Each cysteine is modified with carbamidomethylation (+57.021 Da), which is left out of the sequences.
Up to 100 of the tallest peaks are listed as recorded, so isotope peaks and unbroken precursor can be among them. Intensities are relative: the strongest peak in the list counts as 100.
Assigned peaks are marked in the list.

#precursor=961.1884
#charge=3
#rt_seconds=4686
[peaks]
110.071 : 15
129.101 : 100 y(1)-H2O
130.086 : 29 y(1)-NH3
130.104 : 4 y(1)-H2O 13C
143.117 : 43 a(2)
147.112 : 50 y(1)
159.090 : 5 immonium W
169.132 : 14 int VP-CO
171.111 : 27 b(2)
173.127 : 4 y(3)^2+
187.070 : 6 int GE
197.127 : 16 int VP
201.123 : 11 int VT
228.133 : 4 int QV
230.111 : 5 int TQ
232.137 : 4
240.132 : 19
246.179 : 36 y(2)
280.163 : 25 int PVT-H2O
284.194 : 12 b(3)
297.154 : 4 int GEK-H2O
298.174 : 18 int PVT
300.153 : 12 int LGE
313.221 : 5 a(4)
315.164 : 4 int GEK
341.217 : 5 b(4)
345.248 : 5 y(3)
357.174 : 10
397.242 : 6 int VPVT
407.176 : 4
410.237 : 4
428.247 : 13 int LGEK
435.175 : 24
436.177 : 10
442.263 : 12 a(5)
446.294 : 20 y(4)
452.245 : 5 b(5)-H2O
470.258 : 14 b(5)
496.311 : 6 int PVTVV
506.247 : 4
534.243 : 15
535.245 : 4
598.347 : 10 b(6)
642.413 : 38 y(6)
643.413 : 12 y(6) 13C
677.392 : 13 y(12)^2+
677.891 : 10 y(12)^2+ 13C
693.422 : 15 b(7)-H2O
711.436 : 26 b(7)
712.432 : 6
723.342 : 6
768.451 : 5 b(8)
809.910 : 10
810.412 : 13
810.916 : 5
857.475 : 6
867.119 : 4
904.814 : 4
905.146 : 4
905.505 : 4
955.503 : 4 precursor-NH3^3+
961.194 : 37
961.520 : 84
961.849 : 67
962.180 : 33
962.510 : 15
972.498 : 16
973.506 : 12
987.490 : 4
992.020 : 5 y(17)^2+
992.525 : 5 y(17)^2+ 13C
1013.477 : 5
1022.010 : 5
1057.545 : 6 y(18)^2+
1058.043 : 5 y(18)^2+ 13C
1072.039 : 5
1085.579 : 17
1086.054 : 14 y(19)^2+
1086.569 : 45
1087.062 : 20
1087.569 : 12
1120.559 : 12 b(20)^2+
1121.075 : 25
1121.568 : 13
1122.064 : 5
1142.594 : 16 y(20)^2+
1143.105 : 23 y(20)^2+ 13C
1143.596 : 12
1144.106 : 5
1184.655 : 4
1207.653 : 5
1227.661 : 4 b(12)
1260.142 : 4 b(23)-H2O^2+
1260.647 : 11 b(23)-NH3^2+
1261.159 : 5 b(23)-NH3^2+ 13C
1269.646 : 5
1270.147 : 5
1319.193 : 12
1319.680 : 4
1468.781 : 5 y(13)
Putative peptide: GILGEKLGMTQVWDENNRVVPVTVVK
Confidence: firm, 99%
Modified residues: none | Error: -3.4 ppm | Matched intensity: 54% | Taxon: Streptomyces coelicolor | Observed mass: 2880.543 Da

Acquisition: Taxonomy: Streptomyces coelicolor A3(2). Digestion enzyme: trypsin. Tandem mass spectra were obtained on Q Exactive by means of HCD fragmentation.